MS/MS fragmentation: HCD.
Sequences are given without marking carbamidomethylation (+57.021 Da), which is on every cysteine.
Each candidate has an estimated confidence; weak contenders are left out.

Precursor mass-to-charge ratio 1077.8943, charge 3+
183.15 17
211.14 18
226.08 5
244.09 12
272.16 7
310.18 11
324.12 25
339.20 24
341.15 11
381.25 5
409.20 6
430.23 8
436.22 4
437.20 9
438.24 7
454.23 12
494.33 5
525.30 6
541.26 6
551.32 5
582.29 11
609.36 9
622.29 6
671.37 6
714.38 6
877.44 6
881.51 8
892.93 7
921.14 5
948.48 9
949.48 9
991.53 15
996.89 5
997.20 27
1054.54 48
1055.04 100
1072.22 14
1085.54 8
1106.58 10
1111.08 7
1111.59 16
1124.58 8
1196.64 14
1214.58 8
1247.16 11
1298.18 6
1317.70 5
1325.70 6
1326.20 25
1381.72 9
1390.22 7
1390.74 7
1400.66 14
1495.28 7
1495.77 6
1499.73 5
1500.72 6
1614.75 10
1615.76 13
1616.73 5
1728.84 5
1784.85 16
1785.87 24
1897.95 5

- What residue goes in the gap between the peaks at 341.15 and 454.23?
  Here the gap is 113.08, a match for leucine or isoleucine (L/I) with its residue mass of 113.08.

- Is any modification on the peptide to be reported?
  None.

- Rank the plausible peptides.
  QDPLQGTTGLIPLLGIDVWEHAYYLQYK
Conf.: 0.99

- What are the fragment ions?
  183.15 int PL-CO; 211.14 int PL; 226.08 b2-H2O; 244.09 b2; 272.16 int TGL; 310.18 y2; 324.12 b3-NH3; 339.20 int PLQ; 341.15 b3; 381.25 int GLIP; 436.22 b4-H2O; 437.20 b4-NH3; 438.24 y3; 454.23 b4; 494.33 int PLLGI; 551.32 y4; 582.29 b5; 609.36 int PLLGID; 622.29 b6-NH3; 714.38 y5; 877.44 y6; 892.93 y14++; 948.48 y7; 949.48 y15++; 1054.54 y17++; 1055.04 y17++ 13C; 1072.22 precursor-NH3+++; 1085.54 y8; 1106.58 b11-H2O; 1111.08 y18++; 1111.59 y18++ 13C; 1124.58 b11; 1214.58 y9; 1317.70 b13-NH3; 1325.70 y23++; 1400.66 y10; 1499.73 y11; 1614.75 y12; 1615.76 y12 13C; 1784.85 y14; 1785.87 y14 13C; 1897.95 y15

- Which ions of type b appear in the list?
  b2, b3, b4, b5 and b11.

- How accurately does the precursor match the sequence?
  The m/z should be 1077.8957 in theory, so the error is -1.3 ppm.

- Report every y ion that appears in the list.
  y2, y3, y4, y5, y6, y7, y8, y9, y10, y11, y12, y14, y15, y17, y18 and y23.

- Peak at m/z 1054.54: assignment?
  The signal at m/z 1054.54 corresponds to y17++, namely the last 17 residues (PLLGIDVWEHAYYLQYK), charge 2+.